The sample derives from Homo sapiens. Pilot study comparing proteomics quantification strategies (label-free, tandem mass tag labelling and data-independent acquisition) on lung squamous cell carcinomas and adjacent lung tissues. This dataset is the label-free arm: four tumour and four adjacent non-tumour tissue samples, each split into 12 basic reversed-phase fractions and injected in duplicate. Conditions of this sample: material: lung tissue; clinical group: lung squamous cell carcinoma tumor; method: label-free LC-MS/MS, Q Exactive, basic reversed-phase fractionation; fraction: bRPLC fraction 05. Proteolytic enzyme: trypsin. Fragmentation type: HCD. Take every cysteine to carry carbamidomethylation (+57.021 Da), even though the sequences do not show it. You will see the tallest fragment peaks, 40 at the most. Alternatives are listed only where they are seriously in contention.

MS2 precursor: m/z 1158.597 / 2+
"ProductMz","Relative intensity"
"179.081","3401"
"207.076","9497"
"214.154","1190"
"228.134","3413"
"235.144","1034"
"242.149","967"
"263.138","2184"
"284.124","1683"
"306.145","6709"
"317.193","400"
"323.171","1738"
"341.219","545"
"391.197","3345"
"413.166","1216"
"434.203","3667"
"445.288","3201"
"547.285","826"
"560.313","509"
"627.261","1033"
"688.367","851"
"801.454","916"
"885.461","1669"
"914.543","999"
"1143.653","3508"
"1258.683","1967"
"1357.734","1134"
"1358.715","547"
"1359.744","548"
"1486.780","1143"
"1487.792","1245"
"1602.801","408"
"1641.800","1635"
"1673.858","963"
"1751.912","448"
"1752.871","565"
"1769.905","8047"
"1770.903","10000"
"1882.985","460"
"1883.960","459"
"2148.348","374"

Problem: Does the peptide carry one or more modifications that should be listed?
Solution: Yes. Mods: carbamylation on the N-terminus.

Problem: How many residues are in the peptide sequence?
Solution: Peptide length = 20 residues.

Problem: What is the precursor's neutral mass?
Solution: M = (m/z − 1.00728) × 2 = 2315.179 Da.

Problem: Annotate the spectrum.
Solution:
y4 445.29
y5 +D 560.31
y6 +Q 688.37
y7 +L 801.45
y8 +L 914.54
y10 +TQ 1143.65
y11 +D 1258.68
y12 +V 1357.73
y13 +E 1486.78
y16 +PAD 1769.91
y16^2 885.46
y17 +L 1882.99
b1 +[+43.0058]-Y 207.08
b2 +V 306.15
b3 +Q 434.20
b4 +L 547.29
y16-18 1751.91
y16-17 1752.87
a1 179.08
QL-28 internal 214.15
VQ internal 228.13
QL internal 242.15
PAD internal 284.12
VQL internal 341.22
PADE internal 413.17
PADEVD internal 627.26
y13+i 1487.79
y16+i 1770.90

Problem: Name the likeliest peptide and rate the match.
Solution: [+43.0058]-YVQLPADEVDTQLLQDAARK
Est. probability: 0.99

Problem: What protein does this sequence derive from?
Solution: U6 snRNA-associated Sm-like protein LSm2 (LSM2, Q9Y333), residues 69 to 88.

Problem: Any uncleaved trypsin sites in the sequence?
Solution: The chain stayed uncut after R19, which makes 1.

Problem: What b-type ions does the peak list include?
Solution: b1, b2, b3 and b4.

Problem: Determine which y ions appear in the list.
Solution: y4, y5, y6, y7, y8, y10, y11, y12, y13, y16 and y17.